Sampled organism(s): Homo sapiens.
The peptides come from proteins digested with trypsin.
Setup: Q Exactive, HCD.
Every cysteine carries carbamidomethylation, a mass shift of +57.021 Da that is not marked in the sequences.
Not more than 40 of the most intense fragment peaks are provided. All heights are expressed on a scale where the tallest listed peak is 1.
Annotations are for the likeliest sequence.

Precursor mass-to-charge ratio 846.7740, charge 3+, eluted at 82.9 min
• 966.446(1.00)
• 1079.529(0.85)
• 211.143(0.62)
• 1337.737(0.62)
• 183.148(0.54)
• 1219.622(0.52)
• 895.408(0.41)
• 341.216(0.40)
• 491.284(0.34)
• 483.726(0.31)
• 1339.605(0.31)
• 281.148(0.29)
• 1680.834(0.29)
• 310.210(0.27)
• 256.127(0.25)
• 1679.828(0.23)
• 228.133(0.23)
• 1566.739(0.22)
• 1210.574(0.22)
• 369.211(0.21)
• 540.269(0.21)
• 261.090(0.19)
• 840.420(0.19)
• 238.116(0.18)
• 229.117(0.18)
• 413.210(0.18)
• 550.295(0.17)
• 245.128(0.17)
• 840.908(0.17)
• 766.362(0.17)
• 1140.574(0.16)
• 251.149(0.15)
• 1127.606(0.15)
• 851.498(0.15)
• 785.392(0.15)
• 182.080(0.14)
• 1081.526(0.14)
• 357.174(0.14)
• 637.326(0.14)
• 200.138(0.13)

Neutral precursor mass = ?
The neutral mass is 2537.300 Da, from (m/z − 1.00728) × 3.

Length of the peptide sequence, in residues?
The peptide has 23 residues.

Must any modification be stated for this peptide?
No, none to report.

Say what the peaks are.
182.080,y1 +Y
281.148,y2 +V
491.284,y4 +PI
251.149,b2 +HL
550.295,b5 +EGL
637.326,b6 +S
766.362,b7 +E
895.408,b8 +E
966.446,b9 +A
483.726,b9^2+
1079.529,b10 +I
540.269,b10^2+
1210.574,b11 +M
1339.605,b12 +E
1566.739,b14 +LN
1679.828,b15 +L
840.420,b15^2+
183.148,int(LP-CO)
200.138,int(LN-CO)
211.143,int(LP)
228.133,int(LN)
238.116,int(PTG-H2O)
245.128,int(IM)
256.127,int(PTG)
261.090,int(ME)
310.210,int(PIV)
341.216,int(LNL)
357.174,int(ELN)
369.211,int(LPTG)
1680.834,b15 iso1

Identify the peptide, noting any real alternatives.
HLEGLSEEAIMELNLPTGIPIVY
P(correct): 0.99
Not ruled out: none

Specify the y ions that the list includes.
y1, y2 and y4.

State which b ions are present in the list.
b2, b5, b6, b7, b8, b9, b10, b11, b12, b14 and b15.

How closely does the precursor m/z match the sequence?
The computed m/z is 846.7769; the error is therefore -3.4 ppm.